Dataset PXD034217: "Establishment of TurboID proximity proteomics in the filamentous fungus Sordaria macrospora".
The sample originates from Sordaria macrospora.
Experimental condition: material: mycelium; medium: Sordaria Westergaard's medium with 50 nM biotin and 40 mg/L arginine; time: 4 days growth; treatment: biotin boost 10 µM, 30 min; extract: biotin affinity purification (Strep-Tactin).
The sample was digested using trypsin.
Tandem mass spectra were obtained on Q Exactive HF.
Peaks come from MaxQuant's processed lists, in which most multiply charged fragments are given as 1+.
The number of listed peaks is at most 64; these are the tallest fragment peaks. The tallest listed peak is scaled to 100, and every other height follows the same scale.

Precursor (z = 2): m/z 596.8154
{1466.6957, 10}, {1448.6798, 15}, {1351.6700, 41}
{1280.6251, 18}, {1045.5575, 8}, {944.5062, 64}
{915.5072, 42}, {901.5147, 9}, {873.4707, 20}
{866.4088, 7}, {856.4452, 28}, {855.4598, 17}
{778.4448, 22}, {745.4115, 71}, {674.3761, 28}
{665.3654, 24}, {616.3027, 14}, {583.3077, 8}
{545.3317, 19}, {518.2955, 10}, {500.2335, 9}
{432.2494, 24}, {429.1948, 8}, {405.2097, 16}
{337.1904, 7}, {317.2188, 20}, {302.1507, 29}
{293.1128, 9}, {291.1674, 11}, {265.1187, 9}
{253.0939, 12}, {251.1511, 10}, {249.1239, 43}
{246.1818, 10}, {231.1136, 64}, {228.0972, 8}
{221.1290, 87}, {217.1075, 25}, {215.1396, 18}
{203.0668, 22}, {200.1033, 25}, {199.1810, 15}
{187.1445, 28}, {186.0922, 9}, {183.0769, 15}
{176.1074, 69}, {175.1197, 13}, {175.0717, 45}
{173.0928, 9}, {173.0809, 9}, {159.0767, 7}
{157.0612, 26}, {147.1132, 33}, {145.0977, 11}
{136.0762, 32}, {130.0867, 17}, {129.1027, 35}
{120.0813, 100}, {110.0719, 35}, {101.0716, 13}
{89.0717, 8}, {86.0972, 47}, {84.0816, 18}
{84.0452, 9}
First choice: FTAQAELDAVK
Match probability: 0.99
Precursor mass error: +2.3 ppm; Share of listed intensity explained: 55%; Bond coverage: 10 of 10; From protein: Uncharacterized protein (SMACR_03465, A0A8S8ZXP4); Species: Sordaria macrospora; Order not shown by the fragments: none
Fragment matches:
- immonium E-H2O, 84.0452
- immonium K-NH3, 84.0816
- immonium L/I, 86.0972
- immonium Q, 101.0716
- immonium F, 120.0813
- y1-H2O+, 129.1027
- y1-NH3+, 130.0867
- int(TA-CO), 145.0977
- y1+, 147.1132
- int(TA), 173.0928
- int(AQ), 200.1033
- a2+, 221.1290
- b2-H2O+, 231.1136
- y2+, 246.1818
- b2+, 249.1239
- b3-H2O+, 302.1507
- y3+, 317.2188
- y4+, 432.2494
- y5+, 545.3317
- y6+, 674.3761
- y7+, 745.4115
- y8-H2O+, 855.4598
- y8-NH3+, 856.4452
- y8+, 873.4707
- y9+, 944.5062
- y10+, 1045.5575